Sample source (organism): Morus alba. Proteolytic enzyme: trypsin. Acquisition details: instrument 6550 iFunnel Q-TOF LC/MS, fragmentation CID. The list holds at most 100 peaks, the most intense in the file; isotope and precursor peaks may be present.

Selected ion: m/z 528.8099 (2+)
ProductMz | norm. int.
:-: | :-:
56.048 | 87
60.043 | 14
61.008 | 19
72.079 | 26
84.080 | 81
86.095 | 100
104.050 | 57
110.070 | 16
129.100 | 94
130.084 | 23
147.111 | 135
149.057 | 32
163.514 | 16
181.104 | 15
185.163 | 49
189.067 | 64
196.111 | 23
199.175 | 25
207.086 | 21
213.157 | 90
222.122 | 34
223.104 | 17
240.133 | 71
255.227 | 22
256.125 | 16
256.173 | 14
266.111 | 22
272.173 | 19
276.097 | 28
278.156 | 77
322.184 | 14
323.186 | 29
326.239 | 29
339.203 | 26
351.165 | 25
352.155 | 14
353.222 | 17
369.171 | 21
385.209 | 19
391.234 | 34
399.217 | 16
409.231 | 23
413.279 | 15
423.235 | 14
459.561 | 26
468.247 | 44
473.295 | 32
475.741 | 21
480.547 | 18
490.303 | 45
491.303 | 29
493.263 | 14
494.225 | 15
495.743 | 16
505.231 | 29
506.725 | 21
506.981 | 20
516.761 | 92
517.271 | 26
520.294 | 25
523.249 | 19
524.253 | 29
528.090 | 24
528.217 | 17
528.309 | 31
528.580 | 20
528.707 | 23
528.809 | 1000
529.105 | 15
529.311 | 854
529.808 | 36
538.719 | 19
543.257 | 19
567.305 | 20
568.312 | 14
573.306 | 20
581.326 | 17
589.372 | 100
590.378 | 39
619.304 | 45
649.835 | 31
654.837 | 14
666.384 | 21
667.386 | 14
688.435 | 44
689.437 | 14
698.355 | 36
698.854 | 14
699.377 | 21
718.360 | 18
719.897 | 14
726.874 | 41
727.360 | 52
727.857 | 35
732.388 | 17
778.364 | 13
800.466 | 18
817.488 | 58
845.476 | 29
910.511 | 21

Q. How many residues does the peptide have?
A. Length: 9 residues.

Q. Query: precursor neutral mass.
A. A neutral mass of 1055.605 Da follows from (m/z − 1.00728) × 2.

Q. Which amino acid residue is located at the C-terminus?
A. The residue is lysine (K).

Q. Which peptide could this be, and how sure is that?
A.
#1 [Gln->pyro-Glu]-QKEVVVLMK | very high, 99%

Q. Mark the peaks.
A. immonium V = 72.079 | immonium K-17 = 84.080 | immonium L/I = 86.095 | immonium M = 104.050 | y1-17 = 130.084 | y1 = 147.111 | b2-18 = 222.122 | b2-17 = 223.104 | b2 = 240.133 | y2 = 278.156 | b3-18 = 351.165 | b3-17 = 352.155 | b3 = 369.171 | y3 = 391.234 | b4 = 468.247 | y8^2 = 473.295 | y4 = 490.303 | y4 13C = 491.303 | p-17^2 = 520.294 | p^2 = 528.809 | p^2 13C = 529.311 | p^2 13C2 = 529.808 | b5 = 567.305 | b5 13C = 568.312 | y5 = 589.372 | y5 13C = 590.378 | b6 = 666.384 | b6 13C = 667.386 | y6 = 688.435 | y6 13C = 689.437 | y7-17 = 800.466 | y7 = 817.488 | b8 = 910.511

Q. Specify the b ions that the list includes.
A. b2, b3, b4, b5, b6 and b8.

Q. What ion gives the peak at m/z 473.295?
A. The peak at m/z 473.295 belongs to y8^2, i.e. the last 8 residues (KEVVVLMK), charge 2+.